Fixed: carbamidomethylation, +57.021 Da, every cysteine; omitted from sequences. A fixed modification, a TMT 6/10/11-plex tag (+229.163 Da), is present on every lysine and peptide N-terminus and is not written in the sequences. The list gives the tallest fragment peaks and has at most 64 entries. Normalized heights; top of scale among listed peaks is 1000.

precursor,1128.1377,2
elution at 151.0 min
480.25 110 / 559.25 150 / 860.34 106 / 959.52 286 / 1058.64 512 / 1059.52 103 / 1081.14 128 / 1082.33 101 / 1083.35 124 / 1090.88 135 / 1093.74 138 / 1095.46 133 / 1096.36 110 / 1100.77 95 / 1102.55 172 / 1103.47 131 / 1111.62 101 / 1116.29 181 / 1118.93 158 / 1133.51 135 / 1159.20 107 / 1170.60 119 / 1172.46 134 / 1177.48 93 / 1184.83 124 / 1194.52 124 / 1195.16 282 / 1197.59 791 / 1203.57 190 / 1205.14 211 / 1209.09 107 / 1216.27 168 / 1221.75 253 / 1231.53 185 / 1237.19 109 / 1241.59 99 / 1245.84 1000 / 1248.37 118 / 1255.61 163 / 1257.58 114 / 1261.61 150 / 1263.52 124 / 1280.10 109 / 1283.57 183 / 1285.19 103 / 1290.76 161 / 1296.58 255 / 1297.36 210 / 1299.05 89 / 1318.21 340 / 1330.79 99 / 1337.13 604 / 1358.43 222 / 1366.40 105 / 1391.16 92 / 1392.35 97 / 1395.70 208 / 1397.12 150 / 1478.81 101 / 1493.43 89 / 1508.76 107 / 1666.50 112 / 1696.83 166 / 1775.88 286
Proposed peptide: SYPGLLVVPQAVQDSSLPR
Confidence in the match: 90%
Modifications: only the fixed ones; Calculated monoisotopic mass: 2254.2524 Da; Matched intensity: 29%; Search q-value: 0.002; Precursor neutral mass: 2254.261 Da
Peaks accounted for:
ion	m/z
b2	480.25
y5 or b3-H2O	559.25
b6	860.34
b7	959.52
b8	1058.64
b8 isotope	1059.52
parent-H2O++	1118.93
y11	1197.59
b10	1283.57
y12	1296.58
y13	1395.70
y14	1508.76
b14	1696.83
y17	1775.88

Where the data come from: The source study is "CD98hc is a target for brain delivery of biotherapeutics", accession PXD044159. Species of origin: Homo sapiens. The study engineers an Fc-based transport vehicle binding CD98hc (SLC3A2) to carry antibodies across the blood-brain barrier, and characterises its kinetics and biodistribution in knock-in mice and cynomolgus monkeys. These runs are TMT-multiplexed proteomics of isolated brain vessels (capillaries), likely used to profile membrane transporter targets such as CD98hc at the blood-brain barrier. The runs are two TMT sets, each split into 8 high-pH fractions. Enzyme used for proteolysis: trypsin. The mass spectrometer used was Orbitrap Fusion, with CID as the fragmentation method. Low-resolution MS/MS; allow 0.5 m/z on fragment masses.